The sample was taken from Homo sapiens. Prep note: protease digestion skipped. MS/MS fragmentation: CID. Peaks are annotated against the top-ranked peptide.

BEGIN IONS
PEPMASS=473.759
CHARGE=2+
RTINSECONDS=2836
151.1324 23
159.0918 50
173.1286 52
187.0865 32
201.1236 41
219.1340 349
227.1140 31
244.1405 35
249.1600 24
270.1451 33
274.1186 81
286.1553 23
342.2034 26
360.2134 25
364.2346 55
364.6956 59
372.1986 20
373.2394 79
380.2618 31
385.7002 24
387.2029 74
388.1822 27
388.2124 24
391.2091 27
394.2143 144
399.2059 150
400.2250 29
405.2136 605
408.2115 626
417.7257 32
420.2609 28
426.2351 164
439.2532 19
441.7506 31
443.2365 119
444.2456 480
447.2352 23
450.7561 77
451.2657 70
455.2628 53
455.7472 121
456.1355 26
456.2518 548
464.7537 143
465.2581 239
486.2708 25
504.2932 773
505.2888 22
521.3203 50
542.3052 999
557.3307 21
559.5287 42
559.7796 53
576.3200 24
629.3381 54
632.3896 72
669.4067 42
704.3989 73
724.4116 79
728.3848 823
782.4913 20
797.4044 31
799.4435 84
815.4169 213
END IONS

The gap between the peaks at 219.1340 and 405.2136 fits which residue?
The distance between the peaks is 186.0796, which fits the residue mass of tryptophan (W), 186.0793.

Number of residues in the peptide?
9 amino acid residues.

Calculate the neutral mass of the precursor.
The neutral mass is 945.503 Da, from (m/z − 1.00728) × 2.

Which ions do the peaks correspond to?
[(219.1340, "y2"), (405.2136, "y3"), (372.1986, "b4"), (443.2365, "b5"), (542.3052, "b6"), (728.3848, "b7"), (364.6956, "b7++"), (815.4169, "b8"), (408.2115, "b8++"), (201.1236, "y2-H2O"), (387.2029, "y3-H2O"), (486.2708, "y4-H2O"), (797.4044, "b8-H2O"), (399.2059, "b8-H2O++"), (464.7537, "p-H2O++"), (244.1405, "internal RS"), (274.1186, "internal WS"), (286.1553, "internal VW"), (159.0918, "Imm-W")]

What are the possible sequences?
GRSAAVWSL [0.99]

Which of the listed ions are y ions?
y2 and y3.

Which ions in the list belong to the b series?
b4, b5, b6, b7 and b8.